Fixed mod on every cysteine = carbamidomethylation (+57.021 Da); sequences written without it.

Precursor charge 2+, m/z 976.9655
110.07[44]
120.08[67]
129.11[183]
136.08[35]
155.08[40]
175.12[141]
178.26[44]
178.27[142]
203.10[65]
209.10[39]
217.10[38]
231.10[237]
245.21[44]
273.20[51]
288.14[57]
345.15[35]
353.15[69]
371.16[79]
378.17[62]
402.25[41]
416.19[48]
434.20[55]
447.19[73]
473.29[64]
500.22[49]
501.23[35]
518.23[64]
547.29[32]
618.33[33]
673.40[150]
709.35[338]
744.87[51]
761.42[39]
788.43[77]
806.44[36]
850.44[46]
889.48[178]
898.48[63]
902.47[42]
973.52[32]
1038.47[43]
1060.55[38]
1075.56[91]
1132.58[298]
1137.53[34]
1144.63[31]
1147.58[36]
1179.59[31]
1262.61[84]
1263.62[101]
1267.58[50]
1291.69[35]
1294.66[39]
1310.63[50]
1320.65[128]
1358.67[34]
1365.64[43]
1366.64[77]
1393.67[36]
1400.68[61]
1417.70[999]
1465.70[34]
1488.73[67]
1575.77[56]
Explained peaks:
- y(1), 175.12
- y(3), 402.25
- y(4), 473.29
- y(6), 673.40
- y(7), 788.43
- y(8), 889.48
- y(9), 1075.56
- y(10), 1132.58
- y(11), 1263.62
- y(12), 1320.65
- y(13), 1417.70
- y(13)^2+, 709.35
- y(14), 1488.73
- y(14)^2+, 744.87
- y(15), 1575.77
- b(2), 231.10
- b(3), 378.17
- y(13)-NH3, 1400.68
- b(4)-H2O, 447.19
- b(5)-H2O, 518.23
- a(2), 203.10
- int PG, 155.08
- int WT, 288.14
- imm F, 120.08
Best hit: TEFSAPGMGWTDSIANLR
Estimated probability: 99%
Formula: C85H129N23O28S | Share of listed intensity explained: 64% | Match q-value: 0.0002 | Protein match: Probable oxidoreductase protein (RHE_PB00146, Q2K271) | Location: 311-328 | Species: Rhizobium etli

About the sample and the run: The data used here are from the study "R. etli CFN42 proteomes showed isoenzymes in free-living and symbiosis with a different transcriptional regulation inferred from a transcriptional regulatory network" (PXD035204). Sample from Rhizobium etli CFN 42. Experimental condition: strain: CFN42; material: bacteroids from root nodules; setting: symbiosis with Phaseolus vulgaris; time: 18 days post-inoculation. Digestion enzyme: trypsin. Acquisition: HCD on LTQ.